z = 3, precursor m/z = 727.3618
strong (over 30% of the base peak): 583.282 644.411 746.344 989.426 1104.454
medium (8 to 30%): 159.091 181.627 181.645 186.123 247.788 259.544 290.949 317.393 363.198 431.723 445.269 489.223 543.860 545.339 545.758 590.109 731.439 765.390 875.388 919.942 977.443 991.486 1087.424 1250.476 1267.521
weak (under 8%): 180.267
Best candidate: NHHMASIWIVPEPGYAVMK
Reliability: toss-up, 60%
Other candidates: another sequence or form [toss-up, 40%]
Labelled peaks:
| m/z | ion |
|---|---|
| 765.390 | y7 |
| 991.486 | y9 |
| 977.443 | b8 |
| 489.223 | b8^2 |
| 545.758 | b9^2 |
| 159.091 | immonium W |

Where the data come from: This one is from Saccharomyces cerevisiae. The sample: strain: BY4741; material: isolated vacuoles; genotype: vps35 deletion; time: stationary phase. The enzyme used for digestion was trypsin. The instrument was Orbitrap Eclipse, and the fragmentation method was HCD.